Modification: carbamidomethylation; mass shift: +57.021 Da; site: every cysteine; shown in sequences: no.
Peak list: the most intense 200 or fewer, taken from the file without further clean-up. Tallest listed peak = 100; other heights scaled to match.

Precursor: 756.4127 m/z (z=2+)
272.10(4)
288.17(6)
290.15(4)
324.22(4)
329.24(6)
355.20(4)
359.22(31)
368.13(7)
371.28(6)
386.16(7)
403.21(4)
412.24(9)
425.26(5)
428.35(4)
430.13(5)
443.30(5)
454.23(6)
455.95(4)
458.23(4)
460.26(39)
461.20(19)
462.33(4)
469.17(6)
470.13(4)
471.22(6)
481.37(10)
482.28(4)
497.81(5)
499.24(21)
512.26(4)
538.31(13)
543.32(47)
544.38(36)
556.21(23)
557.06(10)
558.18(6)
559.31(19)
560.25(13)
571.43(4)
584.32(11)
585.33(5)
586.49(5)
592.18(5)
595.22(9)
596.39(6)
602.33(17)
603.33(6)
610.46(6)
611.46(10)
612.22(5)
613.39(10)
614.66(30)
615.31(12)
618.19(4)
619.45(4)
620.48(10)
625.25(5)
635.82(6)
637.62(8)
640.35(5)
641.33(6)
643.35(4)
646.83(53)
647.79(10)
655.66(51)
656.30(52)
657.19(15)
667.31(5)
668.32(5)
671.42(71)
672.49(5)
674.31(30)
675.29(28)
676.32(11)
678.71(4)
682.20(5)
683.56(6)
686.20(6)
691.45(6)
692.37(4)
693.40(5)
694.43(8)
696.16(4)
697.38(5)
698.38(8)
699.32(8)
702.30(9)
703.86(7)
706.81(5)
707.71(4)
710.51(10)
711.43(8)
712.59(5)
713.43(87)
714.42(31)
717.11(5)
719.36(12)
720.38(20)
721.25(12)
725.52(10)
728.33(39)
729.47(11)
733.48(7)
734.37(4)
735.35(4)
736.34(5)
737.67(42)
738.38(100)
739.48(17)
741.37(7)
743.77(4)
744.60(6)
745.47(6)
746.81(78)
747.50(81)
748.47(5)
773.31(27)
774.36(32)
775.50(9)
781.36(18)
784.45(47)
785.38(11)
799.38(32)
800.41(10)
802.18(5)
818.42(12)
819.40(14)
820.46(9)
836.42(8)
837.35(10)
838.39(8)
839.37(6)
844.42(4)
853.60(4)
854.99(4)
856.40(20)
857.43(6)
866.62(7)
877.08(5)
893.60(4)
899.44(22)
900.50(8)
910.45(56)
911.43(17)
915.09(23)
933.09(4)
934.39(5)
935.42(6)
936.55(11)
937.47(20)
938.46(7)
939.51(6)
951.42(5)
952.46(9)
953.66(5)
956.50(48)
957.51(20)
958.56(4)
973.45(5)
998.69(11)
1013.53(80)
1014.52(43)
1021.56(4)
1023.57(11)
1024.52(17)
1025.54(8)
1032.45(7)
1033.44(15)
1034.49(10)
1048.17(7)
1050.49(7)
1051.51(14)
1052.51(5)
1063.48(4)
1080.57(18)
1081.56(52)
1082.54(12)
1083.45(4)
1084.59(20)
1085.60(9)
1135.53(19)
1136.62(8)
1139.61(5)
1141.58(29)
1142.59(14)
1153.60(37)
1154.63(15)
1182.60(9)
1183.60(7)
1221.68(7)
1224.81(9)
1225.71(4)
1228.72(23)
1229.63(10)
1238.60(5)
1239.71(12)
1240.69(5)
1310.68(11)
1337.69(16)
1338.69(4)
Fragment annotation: 713.43 is y7, 747.50 is prec-H2O^2, 1013.53 is y11, 671.42 is y15^2, 656.30 is y6, 956.50 is y10, 784.45 is y8, 1014.52 is y11 iso1, 728.33 is b9, 1153.60 is b14, 799.38 is b10, 714.42 is y7 iso1, 359.22 is y3, 1141.58 is y13, 556.21 is b7, 1228.72 is y14, 899.44 is y9, 499.24 is b6, 856.40 is b11, 957.51 is y10 iso1, 1084.59 is y12, 559.31 is y5, 1135.53 is b14-H2O, 781.36 is b10-H2O, 1337.69 is b16, 1154.63 is b14 iso1, 657.19 is y6 iso1, 1142.59 is y13 iso1, 538.31 is b7-H2O, 729.47 is b9 iso1, 785.38 is y8 iso1, 613.39 is b8, 800.41 is b10 iso1, 1229.63 is y14 iso1, 557.06 is b7 iso1, 1085.60 is y12 iso1, 595.22 is b8-H2O, 900.50 is y9 iso1, 1136.62 is b14-H2O iso1, 857.43 is b11 iso1, 288.17 is y2, 371.28 is b4, 935.42 is b12-H2O, 1338.69 is b16 iso1, 458.23 is y4
Call: AVLSGAGGDAGPTVALR (0.99)
Elemental formula: C64H110N20O22 | Calculated monoisotopic mass: 1510.8104 Da | Precursor error: +0.3 ppm | Bonds covered: 15 of 16 | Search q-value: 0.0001 | Protein: Peptidase M20 dimerisation domain-containing protein (CHLRE_12g560800v5, A0A2K3D5H2) | Location: 86-102 | Precursor neutral mass: 1510.811 Da

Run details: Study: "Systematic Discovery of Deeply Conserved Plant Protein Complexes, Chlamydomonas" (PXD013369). The origin of the sample is Chlamydomonas reinhardtii. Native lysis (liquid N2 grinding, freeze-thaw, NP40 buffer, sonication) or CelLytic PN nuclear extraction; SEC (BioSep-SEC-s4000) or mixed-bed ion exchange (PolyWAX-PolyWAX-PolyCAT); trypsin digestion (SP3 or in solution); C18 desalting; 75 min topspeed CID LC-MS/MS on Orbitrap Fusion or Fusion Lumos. Sample details: run type: fraction series; material: whole cells; fraction: 50. The proteins were cleaved with trypsin. Spectra were acquired by CID fragmentation. Fragments were measured at unit resolution, so match them within 0.5 m/z.